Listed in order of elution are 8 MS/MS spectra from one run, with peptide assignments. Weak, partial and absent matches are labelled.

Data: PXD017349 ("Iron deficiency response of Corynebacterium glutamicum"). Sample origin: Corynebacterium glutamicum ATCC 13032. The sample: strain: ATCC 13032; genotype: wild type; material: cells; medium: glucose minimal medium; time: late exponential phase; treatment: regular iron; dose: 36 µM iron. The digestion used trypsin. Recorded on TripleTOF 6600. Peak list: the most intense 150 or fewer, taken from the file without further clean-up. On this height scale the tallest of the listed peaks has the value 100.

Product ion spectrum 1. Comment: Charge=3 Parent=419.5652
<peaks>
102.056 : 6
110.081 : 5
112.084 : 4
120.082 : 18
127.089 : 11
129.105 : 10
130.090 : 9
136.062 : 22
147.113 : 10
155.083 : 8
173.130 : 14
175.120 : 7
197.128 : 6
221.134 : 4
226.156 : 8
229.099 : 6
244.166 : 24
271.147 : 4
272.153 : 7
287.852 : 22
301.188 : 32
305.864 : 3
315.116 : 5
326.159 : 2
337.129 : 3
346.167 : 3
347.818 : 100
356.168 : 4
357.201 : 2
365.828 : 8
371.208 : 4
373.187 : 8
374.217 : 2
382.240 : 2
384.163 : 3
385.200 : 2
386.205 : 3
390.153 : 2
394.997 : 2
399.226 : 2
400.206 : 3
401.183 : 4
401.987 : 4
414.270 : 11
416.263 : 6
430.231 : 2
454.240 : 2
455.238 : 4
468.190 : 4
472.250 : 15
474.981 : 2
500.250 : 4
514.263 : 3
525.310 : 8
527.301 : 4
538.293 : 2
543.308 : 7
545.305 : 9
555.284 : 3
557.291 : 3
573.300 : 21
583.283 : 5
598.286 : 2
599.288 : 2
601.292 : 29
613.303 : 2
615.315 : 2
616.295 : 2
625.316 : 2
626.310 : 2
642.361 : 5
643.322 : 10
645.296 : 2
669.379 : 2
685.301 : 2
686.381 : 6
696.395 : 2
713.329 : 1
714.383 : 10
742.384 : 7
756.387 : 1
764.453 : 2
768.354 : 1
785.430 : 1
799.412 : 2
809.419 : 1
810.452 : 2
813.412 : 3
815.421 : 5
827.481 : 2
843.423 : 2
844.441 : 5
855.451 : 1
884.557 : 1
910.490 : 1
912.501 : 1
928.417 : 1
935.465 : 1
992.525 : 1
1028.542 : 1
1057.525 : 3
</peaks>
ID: TVRDELEIGPK (99%)
Modifications: none
Chemical formula: C54H93N15O19
Calculated monoisotopic mass: 1255.6772 Da
Precursor error: -2.7 ppm
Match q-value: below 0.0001
From protein: ABC-type transporter, duplicated ATPase component (Cgl1079, Q8NRH0)
Protein positions: 331-341
Fragment ions: y1 +K at 147.113 | y2 +P at 244.166 | y3 +G at 301.188 | y4 +I at 414.270 | y5 +E at 543.308 | y7 +EL at 785.430 | b4 at 472.250 | b5 +E at 601.292 | b6 +L at 714.383 | b7 +E at 843.423 | y2-H2O at 226.156 | y5-H2O at 525.310 | b4-H2O at 454.240 | b5-H2O at 583.283 | a2 at 173.130 | a5 at 573.300 | a6 at 686.381 | a7 at 815.421 | internal-RDEL at 514.263 | imm. E at 102.056

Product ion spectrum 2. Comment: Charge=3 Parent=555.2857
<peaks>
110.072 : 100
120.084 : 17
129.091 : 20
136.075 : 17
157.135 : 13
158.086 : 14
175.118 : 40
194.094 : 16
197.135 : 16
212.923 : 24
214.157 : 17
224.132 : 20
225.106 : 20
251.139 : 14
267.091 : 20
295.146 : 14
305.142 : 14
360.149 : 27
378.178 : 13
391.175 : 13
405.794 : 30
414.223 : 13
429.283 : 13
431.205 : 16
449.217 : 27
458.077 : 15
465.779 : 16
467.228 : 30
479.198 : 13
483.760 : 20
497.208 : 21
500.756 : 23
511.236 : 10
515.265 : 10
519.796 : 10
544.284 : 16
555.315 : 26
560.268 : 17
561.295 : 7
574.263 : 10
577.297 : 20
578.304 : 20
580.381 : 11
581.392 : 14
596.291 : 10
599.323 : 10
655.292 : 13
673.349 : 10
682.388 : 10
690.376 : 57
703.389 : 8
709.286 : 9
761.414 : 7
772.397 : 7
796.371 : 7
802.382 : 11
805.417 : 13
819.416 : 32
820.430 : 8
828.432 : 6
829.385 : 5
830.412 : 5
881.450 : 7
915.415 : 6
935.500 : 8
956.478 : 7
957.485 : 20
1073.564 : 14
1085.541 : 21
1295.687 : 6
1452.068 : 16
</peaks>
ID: QLHSLEHELSLSDR (90%)
Modifications: none
Chemical formula: C70H114N22O25
Calculated monoisotopic mass: 1662.8325 Da
Precursor error: +1.6 ppm
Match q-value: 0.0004
From protein: Phosphoenolpyruvate carboxylase (ppc, P12880)
Protein positions: 287-300
Fragment ions: y1 +R at 175.118 | y5 at 577.297 | y6 +L at 690.376 | y7 +E at 819.416 | y8 +H at 956.478 | y9 +E at 1085.541 | b9 2+ at 544.284 | y3-NH3 at 360.149 | y5-NH3 at 560.268 | y6-NH3 at 673.349 | y7-NH3 at 802.382 | b4-NH3 at 449.217 | b4-NH3 2+ at 225.106 | a2 at 214.157 | imm. H at 110.072

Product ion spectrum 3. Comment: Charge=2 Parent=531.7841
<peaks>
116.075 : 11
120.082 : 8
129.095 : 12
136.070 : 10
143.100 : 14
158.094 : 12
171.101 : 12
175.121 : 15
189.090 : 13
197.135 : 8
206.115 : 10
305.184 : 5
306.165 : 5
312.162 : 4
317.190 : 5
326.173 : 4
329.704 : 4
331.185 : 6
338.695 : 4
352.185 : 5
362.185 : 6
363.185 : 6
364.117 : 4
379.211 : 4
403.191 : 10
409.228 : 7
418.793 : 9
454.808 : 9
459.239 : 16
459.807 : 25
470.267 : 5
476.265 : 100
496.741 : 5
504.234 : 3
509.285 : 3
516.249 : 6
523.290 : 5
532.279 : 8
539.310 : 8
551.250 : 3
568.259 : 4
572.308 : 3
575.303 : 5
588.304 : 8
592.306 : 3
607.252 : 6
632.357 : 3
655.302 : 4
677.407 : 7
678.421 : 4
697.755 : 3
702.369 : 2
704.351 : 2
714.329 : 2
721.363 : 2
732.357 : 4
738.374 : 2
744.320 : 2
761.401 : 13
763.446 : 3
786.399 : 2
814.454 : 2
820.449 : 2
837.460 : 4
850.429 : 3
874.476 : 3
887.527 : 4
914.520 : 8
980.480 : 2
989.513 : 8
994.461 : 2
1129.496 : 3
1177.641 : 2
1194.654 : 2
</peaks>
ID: STIGLDPGFR (99%)
Modifications: none
Chemical formula: C47H75N13O15
Calculated monoisotopic mass: 1061.5506 Da
Precursor error: +2.9 ppm
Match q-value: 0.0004
From protein: Predicted RNA binding protein, contains S1 domain (Cgl2043, Q8NNY4)
Protein positions: 314-323
Fragment ions: y1 +R at 175.121 | y3 +GF at 379.211 | y4 +P at 476.265 | y7 +GLD at 761.401 | y8 +I at 874.476 | b2 +ST at 189.090 | y1-NH3 at 158.094 | y3-NH3 at 362.185 | y4-NH3 at 459.239 | internal-LDP at 326.173 | imm. F at 120.082

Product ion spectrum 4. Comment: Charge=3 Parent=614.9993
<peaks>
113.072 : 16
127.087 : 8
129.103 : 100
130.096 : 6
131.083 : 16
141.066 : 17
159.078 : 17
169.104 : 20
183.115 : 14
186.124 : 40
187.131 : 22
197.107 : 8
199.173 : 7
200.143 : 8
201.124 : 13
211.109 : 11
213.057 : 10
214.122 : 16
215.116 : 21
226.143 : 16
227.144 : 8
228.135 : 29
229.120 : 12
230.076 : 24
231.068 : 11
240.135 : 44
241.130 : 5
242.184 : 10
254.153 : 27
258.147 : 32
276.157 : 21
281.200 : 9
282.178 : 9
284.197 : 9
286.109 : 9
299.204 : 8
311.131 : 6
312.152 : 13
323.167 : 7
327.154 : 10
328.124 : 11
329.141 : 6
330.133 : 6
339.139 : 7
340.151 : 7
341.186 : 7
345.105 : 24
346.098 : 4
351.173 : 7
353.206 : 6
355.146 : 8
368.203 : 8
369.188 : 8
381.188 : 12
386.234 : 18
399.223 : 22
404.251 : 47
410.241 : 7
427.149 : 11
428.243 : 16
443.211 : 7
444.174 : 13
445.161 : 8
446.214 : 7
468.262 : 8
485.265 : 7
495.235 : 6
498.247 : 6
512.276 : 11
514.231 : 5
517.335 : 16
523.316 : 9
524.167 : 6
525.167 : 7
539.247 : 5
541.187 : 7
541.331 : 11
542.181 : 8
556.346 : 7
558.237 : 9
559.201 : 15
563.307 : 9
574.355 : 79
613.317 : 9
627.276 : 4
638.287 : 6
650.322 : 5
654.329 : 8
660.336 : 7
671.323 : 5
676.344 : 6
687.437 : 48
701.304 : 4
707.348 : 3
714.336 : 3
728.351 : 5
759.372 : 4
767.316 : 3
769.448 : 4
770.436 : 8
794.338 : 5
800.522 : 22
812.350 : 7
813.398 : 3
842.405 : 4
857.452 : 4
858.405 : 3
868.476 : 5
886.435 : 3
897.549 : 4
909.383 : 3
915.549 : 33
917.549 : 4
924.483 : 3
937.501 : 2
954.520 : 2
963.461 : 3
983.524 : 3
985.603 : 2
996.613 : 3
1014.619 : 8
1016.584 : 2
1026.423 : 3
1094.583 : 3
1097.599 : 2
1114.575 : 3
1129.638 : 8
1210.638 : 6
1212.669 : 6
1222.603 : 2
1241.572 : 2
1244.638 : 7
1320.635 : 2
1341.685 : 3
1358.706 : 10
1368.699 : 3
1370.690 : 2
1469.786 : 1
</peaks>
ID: GTLNVNDDVDIIGIKEK (99%)
Modifications: none
Chemical formula: C79H135N21O29
Calculated monoisotopic mass: 1841.9735 Da
Precursor error: +1.4 ppm
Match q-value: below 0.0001
From protein: Elongation factor Tu (tuf, P42439)
Protein positions: 236-252
Fragment ions: y2 +EK at 276.157 | y3 +K at 404.251 | y4 +I at 517.335 | y5 +G at 574.355 | y6 +I at 687.437 | y7 +I at 800.522 | y8 +D at 915.549 | y9 +V at 1014.619 | y10 +D at 1129.638 | y12 +ND at 1358.706 | b2 +GT at 159.078 | b5 +LNV at 485.265 | b7 +ND at 714.336 | y1-H2O at 129.103 | y2-H2O at 258.147 | y3-H2O at 386.234 | y5-H2O at 556.346 | y8-H2O at 897.549 | y9-H2O at 996.613 | y12-NH3 at 1341.685 | b2-H2O at 141.066 | b3-H2O at 254.153 | b8-NH3 at 812.350 | b10-NH3 at 1026.423 | a2 at 131.083 | internal-IIG at 284.197 | internal-NDD at 345.105 | internal-DIIG at 399.223 | internal-DVDI at 443.211 | internal-VNDD at 444.174

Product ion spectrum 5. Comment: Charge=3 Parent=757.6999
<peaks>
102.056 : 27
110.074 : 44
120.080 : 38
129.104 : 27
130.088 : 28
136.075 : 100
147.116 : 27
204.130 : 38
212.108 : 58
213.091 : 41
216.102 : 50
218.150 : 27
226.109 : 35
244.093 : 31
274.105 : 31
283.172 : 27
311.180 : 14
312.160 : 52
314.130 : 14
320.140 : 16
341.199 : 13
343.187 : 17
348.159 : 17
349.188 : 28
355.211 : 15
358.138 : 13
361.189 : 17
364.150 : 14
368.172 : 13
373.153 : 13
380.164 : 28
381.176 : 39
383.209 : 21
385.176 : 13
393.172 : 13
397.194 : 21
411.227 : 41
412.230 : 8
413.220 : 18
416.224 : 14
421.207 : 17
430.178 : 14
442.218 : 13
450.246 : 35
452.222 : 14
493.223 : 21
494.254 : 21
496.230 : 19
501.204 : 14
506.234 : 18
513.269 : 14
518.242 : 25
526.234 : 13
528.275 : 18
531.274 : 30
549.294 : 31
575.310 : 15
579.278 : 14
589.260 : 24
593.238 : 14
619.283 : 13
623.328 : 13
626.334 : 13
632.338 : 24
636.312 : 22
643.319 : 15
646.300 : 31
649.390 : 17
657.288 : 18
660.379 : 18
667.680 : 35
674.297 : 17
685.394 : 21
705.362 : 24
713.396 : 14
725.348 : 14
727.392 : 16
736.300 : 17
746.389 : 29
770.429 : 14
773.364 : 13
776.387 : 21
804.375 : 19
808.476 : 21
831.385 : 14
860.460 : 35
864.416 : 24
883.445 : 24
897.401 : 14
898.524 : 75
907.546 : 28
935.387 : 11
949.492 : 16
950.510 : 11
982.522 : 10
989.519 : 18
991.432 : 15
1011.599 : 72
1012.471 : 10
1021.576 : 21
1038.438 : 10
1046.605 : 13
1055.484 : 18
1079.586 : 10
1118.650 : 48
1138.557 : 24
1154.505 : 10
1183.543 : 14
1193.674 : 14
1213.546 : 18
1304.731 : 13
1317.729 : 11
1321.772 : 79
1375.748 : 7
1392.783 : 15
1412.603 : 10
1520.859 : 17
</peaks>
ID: TGDFFAHQHDGVVPDVVTMAK (90%)
Modifications: none
Chemical formula: C101H151N27O31S
Calculated monoisotopic mass: 2270.0790 Da
Precursor error: -0.5 ppm
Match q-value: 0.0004
From protein: Acetylornithine aminotransferase (argD, Q59282)
Protein positions: 233-253
Fragment ions: y1 +K at 147.116 | y2 +A at 218.150 | y3 +M at 349.188 | y4 +T at 450.246 | y8 at 860.460 | b3 +TGD at 274.105 | y1-H2O at 129.104 | y1-NH3 at 130.088 | y7-NH3 at 746.389 | y11-H2O 2+ at 549.294 | imm. H at 110.074 | imm. F at 120.080

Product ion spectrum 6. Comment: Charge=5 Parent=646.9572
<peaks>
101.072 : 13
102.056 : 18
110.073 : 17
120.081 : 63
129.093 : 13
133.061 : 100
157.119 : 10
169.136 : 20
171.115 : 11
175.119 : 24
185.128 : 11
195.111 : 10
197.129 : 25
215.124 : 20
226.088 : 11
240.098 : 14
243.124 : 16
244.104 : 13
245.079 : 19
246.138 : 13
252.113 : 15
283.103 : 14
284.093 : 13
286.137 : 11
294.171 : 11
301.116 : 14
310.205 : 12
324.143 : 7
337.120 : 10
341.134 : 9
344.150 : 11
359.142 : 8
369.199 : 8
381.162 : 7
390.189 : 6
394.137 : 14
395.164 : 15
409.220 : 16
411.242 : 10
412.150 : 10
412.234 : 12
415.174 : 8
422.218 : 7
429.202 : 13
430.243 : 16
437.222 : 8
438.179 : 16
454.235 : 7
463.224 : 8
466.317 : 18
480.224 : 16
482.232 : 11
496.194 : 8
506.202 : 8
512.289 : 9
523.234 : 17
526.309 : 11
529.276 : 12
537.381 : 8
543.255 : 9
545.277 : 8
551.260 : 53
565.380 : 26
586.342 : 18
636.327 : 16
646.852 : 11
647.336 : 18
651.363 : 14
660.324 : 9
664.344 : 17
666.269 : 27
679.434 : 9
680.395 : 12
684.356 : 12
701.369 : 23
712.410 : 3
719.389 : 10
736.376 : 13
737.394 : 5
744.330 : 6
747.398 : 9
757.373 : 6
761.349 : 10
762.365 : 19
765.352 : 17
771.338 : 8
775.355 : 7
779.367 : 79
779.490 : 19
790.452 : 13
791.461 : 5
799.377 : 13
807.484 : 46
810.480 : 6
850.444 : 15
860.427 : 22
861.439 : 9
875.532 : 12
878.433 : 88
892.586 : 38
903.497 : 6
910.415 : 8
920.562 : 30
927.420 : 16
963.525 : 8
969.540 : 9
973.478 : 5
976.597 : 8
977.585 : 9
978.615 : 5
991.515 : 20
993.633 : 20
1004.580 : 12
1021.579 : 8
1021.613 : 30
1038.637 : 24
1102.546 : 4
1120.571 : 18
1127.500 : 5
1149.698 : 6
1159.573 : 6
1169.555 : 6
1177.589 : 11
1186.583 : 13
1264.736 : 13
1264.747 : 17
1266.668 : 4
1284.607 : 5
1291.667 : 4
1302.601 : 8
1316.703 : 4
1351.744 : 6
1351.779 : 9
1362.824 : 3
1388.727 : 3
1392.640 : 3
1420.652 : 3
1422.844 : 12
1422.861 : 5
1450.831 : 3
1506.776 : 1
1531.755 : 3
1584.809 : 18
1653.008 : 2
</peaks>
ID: RPIVVNQITKDSVPVLAVDEIQDDGTPRR (99%)
Modifications: none
Chemical formula: C139H236N42O46
Calculated monoisotopic mass: 3229.7419 Da
Precursor error: +2.4 ppm
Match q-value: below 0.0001
From protein: Uncharacterized protein (Cgl0841, Q8NS41)
Protein positions: 14-42
Fragment ions: y1 +R at 175.119 | y5 at 586.342 | y6 +D at 701.369 | y9 2+ +IQD at 529.276 | y10 +E at 1186.583 | y14 at 1584.809 | y20 3+ at 737.394 | b4 at 466.317 | b5 +V at 565.380 | b6 +N at 679.434 | b7 +Q at 807.484 | b8 +I at 920.562 | b9 +T at 1021.613 | b10 +K at 1149.698 | b11 +D at 1264.736 | b12 +S at 1351.779 | b13 +V at 1450.831 | b25 2+ at 1351.744 | y3-NH3 at 411.242 | y4-NH3 at 512.289 | y6-NH3 at 684.356 | y7-NH3 at 799.377 | y8-NH3 at 927.420 | y10-NH3 at 1169.555 | b7-NH3 at 790.452 | b9-NH3 at 1004.580 | a7 at 779.490 | a13 at 1422.844 | imm. Q at 101.072 | imm. E at 102.056 | b7-NH3 13C at 791.461

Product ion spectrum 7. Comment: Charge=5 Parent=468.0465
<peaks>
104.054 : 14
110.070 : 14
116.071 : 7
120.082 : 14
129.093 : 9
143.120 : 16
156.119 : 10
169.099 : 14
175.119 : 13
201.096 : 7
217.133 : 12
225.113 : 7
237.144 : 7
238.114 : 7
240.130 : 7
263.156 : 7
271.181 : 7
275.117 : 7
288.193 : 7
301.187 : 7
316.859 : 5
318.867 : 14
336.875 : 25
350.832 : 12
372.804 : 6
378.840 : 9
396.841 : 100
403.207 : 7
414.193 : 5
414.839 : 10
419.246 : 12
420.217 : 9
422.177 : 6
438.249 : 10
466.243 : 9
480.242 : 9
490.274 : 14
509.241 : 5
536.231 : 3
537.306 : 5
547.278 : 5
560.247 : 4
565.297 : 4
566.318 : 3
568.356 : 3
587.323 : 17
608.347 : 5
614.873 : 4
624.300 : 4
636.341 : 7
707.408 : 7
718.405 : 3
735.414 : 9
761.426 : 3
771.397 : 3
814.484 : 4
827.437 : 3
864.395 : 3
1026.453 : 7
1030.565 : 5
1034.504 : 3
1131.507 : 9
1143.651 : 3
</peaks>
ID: GITNLHVPSDVIVDASMPAMIR (90%)
Modifications: none
Chemical formula: C101H170N28O31S2
Calculated monoisotopic mass: 2335.2028 Da
Precursor error: -2.9 ppm
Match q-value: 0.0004
From protein: Isocitrate dehydrogenase [NADP] (icd, P50216)
Protein positions: 333-354
Fragment ions: y1 +R at 175.119 | y3 +MI at 419.246 | y4 +A at 490.274 | y5 +P at 587.323 | y7 2+ +SM at 403.207 | b6 at 636.341 | b7 +V at 735.414 | y2-NH3 at 271.181 | a2 at 143.120 | a6 at 608.347 | internal-TNLH at 466.243 | imm. M at 104.054 | imm. H at 110.070

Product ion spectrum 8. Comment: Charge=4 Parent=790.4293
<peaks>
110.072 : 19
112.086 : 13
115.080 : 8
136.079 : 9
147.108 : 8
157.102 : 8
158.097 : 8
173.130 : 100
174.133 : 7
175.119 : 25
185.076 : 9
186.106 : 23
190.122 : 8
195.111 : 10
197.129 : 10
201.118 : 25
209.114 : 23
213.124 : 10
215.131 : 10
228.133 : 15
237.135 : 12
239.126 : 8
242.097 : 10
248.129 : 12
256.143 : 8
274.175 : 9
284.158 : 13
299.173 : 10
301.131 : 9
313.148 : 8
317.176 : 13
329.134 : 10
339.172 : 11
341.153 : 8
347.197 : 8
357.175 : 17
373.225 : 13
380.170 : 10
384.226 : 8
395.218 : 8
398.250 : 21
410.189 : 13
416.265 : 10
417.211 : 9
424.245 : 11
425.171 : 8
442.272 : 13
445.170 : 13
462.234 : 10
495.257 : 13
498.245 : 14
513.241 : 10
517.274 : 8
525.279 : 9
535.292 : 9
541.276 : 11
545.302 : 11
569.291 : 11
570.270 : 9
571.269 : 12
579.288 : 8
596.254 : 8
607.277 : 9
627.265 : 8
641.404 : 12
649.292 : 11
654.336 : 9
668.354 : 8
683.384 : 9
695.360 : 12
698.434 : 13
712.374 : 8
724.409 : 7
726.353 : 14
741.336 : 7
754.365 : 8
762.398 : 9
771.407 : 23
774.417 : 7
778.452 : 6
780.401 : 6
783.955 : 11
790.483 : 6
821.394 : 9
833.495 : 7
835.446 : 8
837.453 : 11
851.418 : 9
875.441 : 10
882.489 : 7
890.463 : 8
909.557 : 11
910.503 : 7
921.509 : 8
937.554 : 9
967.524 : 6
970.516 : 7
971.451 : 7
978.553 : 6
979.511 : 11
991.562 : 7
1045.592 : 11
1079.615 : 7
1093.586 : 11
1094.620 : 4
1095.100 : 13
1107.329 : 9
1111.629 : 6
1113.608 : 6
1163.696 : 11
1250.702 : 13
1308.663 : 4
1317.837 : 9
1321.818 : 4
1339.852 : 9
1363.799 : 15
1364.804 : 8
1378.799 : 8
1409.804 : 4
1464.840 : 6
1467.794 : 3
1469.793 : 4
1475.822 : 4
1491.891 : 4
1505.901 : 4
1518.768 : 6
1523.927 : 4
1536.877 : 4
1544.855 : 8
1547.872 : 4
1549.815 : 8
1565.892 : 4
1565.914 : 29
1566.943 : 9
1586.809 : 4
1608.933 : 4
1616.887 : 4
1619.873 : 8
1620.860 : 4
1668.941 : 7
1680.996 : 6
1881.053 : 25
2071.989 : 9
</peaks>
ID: SLGSDNAINVVHATVDGLKQLVRPEEVAAR (60%)
Fragment ions: y1 +R at 175.119 | y4 +VAA at 416.265 | y5 +E at 545.302 | y7 +PE at 771.407 | y14 at 1565.914 | y17 +TVD at 1881.053 | y20 2+ +VHA at 1094.620 | y4-H2O at 398.250 | y7-NH3 at 754.365 | y11-NH3 at 1250.702 | y12-NH3 at 1378.799 | y13-NH3 at 1491.891 | b7-H2O at 627.265 | b8-NH3 at 741.336 | a2 at 173.130 | internal-NAI at 299.173 | imm. H at 110.072 | imm. R-NH3 at 112.086 | a2 13C at 174.133